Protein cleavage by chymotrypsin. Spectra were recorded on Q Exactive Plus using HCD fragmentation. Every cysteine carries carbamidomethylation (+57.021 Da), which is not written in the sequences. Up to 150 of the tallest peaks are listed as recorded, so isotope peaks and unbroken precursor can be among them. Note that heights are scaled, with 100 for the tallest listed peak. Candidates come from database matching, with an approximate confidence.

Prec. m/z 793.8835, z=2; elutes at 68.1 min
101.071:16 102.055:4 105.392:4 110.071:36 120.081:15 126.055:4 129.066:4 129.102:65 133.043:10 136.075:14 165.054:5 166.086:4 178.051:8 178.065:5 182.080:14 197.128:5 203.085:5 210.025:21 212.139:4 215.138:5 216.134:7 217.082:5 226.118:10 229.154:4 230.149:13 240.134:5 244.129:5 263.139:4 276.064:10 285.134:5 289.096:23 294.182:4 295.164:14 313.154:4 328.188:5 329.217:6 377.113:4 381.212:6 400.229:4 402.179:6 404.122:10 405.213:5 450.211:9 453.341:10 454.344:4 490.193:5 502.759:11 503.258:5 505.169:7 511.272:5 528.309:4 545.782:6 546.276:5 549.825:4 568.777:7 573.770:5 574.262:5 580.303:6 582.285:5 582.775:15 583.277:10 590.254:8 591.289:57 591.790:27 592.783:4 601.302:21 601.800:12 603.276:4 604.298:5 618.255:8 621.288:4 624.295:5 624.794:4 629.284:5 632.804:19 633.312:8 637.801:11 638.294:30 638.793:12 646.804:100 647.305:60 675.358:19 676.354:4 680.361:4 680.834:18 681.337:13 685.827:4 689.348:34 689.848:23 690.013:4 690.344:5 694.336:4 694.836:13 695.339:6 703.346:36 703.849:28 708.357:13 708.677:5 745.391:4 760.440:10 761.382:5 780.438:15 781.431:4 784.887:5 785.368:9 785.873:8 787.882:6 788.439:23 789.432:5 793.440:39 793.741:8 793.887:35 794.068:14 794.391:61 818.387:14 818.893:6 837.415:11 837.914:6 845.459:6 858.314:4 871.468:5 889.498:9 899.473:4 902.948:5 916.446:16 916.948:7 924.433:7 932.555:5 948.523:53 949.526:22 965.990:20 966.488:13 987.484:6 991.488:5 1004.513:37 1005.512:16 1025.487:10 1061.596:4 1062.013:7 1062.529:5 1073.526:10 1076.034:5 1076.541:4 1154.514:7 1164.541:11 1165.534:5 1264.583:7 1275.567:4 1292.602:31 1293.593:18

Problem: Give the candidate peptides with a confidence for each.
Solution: KDRFQLTDCQIY (99%)

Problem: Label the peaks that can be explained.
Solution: 182.080 [y1], 295.164 [y2], 244.129 [b2], 400.229 [b3], 675.358 [b5], 788.439 [b6], 1004.513 [b8], 502.759 [b8²⁺], 1164.541 [b9], 582.775 [b9²⁺], 1292.602 [b10], 646.804 [b10²⁺], 703.346 [b11²⁺], 405.213 [y3-H2O], 226.118 [b2-H2O], 871.468 [b7-H2O], 987.484 [b8-NH3], 573.770 [b9-H2O²⁺], 574.262 [b9-NH3²⁺], 1275.567 [b10-NH3], 637.801 [b10-H2O²⁺], 638.294 [b10-NH3²⁺], 694.336 [b11-H2O²⁺], 694.836 [b11-NH3²⁺], 216.134 [a2], 760.440 [a6], 785.368 [precursor-NH3²⁺], 793.887 [precursor²⁺], 377.113 [internal TDC], 402.179 [internal CQI], 404.122 [internal DCQ], 490.193 [internal LTDC], 505.169 [internal TDCQ], 101.071 [imm(Q)], 120.081 [imm(F)], 133.043 [imm(C(cam))], 136.075 [imm(Y)], 503.258 [b8²⁺ 13C], 583.277 [b9²⁺ 13C], 638.793 [b10-NH3²⁺ 13C], 647.305 [b10²⁺ 13C], 695.339 [b11-NH3²⁺ 13C], 703.849 [b11²⁺ 13C], 785.873 [precursor-NH3²⁺ 13C], 794.391 [precursor²⁺ 13C], 1005.512 [b8 13C]

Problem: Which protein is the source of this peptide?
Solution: Dihydropyrimidinase-related protein 2 (DPYSL2, Q16555), residues 171 to 182.

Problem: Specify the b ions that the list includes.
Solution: b2, b3, b5, b6, b8, b9, b10 and b11.

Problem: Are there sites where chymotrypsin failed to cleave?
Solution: 2, on the C-terminal side of F4 and L6.

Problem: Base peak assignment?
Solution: The peak at m/z 646.804 belongs to b10²⁺, i.e. the first 10 residues (KDRFQLTDCQ), charge 2+.